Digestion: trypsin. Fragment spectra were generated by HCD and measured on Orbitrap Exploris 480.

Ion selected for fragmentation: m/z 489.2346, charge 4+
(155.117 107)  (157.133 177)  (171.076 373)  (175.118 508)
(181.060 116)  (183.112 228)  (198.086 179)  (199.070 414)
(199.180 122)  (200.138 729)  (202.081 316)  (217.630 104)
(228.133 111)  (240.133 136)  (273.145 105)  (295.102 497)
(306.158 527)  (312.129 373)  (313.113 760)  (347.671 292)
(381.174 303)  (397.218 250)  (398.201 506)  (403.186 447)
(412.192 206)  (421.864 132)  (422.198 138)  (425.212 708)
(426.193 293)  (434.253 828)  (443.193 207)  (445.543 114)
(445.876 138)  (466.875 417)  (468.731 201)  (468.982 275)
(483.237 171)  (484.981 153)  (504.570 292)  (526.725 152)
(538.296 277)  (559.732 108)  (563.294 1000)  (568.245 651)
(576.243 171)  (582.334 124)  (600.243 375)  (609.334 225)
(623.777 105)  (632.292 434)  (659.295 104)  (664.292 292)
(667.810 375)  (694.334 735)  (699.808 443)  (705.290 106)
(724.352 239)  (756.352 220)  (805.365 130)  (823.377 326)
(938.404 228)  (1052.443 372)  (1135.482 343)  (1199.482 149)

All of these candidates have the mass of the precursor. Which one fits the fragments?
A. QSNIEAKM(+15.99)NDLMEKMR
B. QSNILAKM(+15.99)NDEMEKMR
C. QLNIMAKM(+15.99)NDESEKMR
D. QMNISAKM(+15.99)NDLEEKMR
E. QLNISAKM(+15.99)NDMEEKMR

Result: B, QSNILAKM(+15.99)NDEMEKMR.

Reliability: 99%
Identified fragments: {"y1": 175.118, "y2": 306.158, "y3": 434.253, "y3²⁺": 217.630, "y4": 563.294, "y5": 694.334, "y5²⁺": 347.671, "y6": 823.377, "y6²⁺": 412.192, "y7": 938.404, "y8": 1052.443, "y8²⁺": 526.725, "y9": 1199.482, "y9²⁺": 600.243, "y10²⁺": 664.292, "y10³⁺": 443.193, "y11²⁺": 699.808, "y11³⁺": 466.875, "y12²⁺": 756.352, "y12³⁺": 504.570, "y4-H2O²⁺": 273.145, "y6-H2O": 805.365, "y6-H2O²⁺": 403.186, "y9-CH4SO": 1135.482, "y9-CH4SO²⁺": 568.245, "y10-CH4SO²⁺": 632.292, "y11-CH4SO²⁺": 667.810, "y12-CH4SO²⁺": 724.352, "b2-H2O": 198.086, "b2-NH3": 199.070, "b3-H2O": 312.129, "b3-NH3": 313.113, "b4-H2O": 425.212, "b4-NH3": 426.193, "b5-H2O": 538.296, "b6-H2O": 609.334, "precursor-NH3⁴⁺": 484.981, "int. AK": 200.138, "int. SN": 202.081, "int. NI": 228.133}